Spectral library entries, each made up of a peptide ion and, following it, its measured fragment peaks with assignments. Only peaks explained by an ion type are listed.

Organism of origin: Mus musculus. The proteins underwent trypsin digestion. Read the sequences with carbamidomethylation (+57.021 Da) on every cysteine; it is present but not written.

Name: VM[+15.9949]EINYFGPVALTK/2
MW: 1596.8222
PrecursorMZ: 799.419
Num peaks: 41
120.081 20 Imm-F
129.102 32 y1-H2O
130.087 10 y1-NH3
136.076 34 Imm-Y
147.113 22 y1
155.081 6 internal GP
169.134 13 internal PV-CO
183.113 22 b2-CH4SO
197.128 14 internal PV
215.139 12 internal LT
228.134 9 internal IN
247.111 95 b2
248.160 27 y2
254.149 7 internal GPV
259.074 8 internal M[+15.9949]E-H2O
268.164 7 internal PVA
277.085 37 internal M[+15.9949]E
312.155 20 b3-CH4SO
325.186 10 internal GPVA
339.167 7 internal EIN-H2O
357.176 7 internal EIN
361.244 23 y3
372.160 6 internal M[+15.9949]EI-H2O
376.153 100 b3
390.169 20 internal M[+15.9949]EI
432.282 30 y4
461.243 18 a4
489.237 14 b4
603.281 6 b5
628.404 28 y6
685.426 59 y7
702.346 6 b6-CH4SO
832.492 52 y8
995.557 25 y9
1092.573 9 y10-NH3
1109.597 48 y10
1110.601 56 y10 isotope
1222.686 15 y11
1223.685 20 y11 isotope
1351.728 23 y12
1352.727 31 y12 isotope
Estimated confidence: high, 99%

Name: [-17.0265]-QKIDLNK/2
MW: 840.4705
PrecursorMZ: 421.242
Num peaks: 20
101.071 6 Imm-Q
129.102 100 y1-H2O
130.086 18 y1-NH3
147.113 26 y1
222.124 9 b2-H2O
223.107 4 b2-NH3
240.134 27 b2
244.129 5 y2-NH3
261.156 15 y2
335.206 9 b3-H2O
353.219 14 b3
374.240 11 y3
412.728 4 prec-NH3++
450.234 3 b4-H2O
468.245 13 b4
489.266 19 y4
553.335 4 a5
581.324 4 b5
602.351 18 y5
678.342 3 b6-NH3
Estimated confidence: high, 99%

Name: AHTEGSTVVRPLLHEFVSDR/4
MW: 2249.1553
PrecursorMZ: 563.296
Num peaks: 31
102.055 9 Imm-E
110.071 100 Imm-H
120.081 82 Imm-F
159.112 7 internal VS-CO
175.119 36 y1
181.108 25 a2
187.107 7 internal VS
203.102 21 internal TE-CO
209.103 79 b2
231.096 14 internal TE
239.113 6 internal HT
267.108 6 internal HE
310.151 9 b3
377.177 17 y3
445.211 13 y7++
476.246 24 y4
543.290 7 b15+++
545.536 8 y19++++
545.789 12 y19++++ isotope
558.792 9 prec-H2O++++
559.044 14 prec-NH3++++
623.314 46 y5
624.835 6 b12++
672.372 22 b13-H2O++
681.375 18 b13++
734.398 7 y12++
752.356 34 y6
783.938 8 y13++
834.467 11 y14++
877.977 8 y15++
906.490 43 y16++
Estimated confidence: high, 99%

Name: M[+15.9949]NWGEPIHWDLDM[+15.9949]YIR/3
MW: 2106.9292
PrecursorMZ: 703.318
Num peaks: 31
110.072 100 Imm-H
136.076 67 Imm-Y
159.091 53 Imm-W
175.119 40 y1
198.087 23 b2-CH4SO
245.058 17 b2-NH3
262.085 58 b2
296.152 9 internal HW-CO
324.145 12 internal HW
348.202 17 internal PIH
384.166 14 b3-CH4SO
448.164 25 b3
534.299 27 y4-CH4SO
598.302 20 y4
600.794 34 y9-CH4SO++
632.791 49 y9++
705.861 28 y11-CH4SO++
713.331 9 y5
737.861 43 y11++
762.414 24 y6-CH4SO
798.896 18 y13-CH4SO++
826.414 19 y6
830.893 33 y13++
877.439 37 y7-CH4SO
891.931 18 y14-CH4SO++
923.940 13 y14++
941.439 35 y7
1063.520 59 y8-CH4SO
1127.516 53 y8
1200.578 20 y9-CH4SO
1264.574 17 y9
Estimated confidence: high, 99%